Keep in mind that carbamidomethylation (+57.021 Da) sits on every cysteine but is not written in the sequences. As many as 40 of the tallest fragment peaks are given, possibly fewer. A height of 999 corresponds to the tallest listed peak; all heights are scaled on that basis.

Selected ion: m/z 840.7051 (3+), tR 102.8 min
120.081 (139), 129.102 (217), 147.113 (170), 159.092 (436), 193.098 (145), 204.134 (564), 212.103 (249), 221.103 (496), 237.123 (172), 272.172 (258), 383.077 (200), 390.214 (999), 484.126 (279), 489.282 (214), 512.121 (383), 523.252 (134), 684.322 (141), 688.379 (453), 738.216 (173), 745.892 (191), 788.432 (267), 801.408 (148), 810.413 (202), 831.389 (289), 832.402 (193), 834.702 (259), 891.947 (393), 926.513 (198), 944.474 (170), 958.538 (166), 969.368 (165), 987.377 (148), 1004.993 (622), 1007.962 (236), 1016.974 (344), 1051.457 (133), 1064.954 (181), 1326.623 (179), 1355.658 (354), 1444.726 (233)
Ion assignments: 147.11 -> y1 +K | 204.13 -> y2 +G | 390.21 -> y3 +W | 489.28 -> y4 +V | 788.43 -> y7 +GEL | 958.54 -> y9 +GI | 688.38 -> y13^2+ | 745.89 -> y14^2+ +D | 810.41 -> y15^2+ +E | 891.95 -> y16^2+ +Y | 1004.99 -> y18^2+ +PE | 383.08 -> b4 | 512.12 -> b5 +E | 738.22 -> b7 +PE | 129.10 -> y1-H2O | 801.41 -> y15-H2O^2+ | 484.13 -> a5 | 834.70 -> parent-H2O^3+ | 120.08 -> imm. F | 159.09 -> imm. W
Sequence: AGDDEPEYEDGRGFGIGELVWGK, carrying an aluminium ion in place of three protons (+23.958 Da) at an undetermined site
Certainty: 90%
Species: Homo sapiens
Neutral mass: 2519.093 Da

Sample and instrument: The sample material stems from Homo sapiens. Cross-linking mass spectrometry of recombinant DNMT3A1 (residues 1-427) bound to H3Kc36me2-modified nucleosomes, to map the interfaces between the methyltransferase and the nucleosome. All runs come from one cross-linked complex and are repeat injections or replicates, with no condition groups. Protease for the digest: trypsin. These spectra were measured on Orbitrap Fusion Lumos.